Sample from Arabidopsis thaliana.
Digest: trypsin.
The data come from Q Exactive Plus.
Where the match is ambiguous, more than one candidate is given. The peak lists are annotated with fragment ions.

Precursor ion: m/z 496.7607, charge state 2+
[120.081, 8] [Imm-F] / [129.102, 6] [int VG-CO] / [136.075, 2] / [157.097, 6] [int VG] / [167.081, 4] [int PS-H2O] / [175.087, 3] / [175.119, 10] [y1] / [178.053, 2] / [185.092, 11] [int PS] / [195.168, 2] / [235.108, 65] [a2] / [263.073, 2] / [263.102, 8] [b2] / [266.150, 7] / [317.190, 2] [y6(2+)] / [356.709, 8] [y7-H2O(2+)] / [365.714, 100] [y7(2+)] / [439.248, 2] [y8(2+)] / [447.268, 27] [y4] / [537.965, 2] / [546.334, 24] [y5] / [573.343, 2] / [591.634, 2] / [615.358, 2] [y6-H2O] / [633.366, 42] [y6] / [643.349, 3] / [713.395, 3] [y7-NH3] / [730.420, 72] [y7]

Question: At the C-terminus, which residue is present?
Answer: Arginine, symbol R.

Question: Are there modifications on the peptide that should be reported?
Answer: No, nothing to report.

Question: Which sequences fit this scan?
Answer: DFPSVGSKR
Match confidence: secure

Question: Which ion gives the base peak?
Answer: What appears at m/z 365.714 is y7(2+), namely the last 7 residues (PSVGSKR), charge 2+.

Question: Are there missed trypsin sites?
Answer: Missed after K8; count 1.

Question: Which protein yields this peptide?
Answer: Auxin-responsive protein IAA12 (IAA12, Q38830), residues 44 to 52; number of other genes with the same peptide: 5.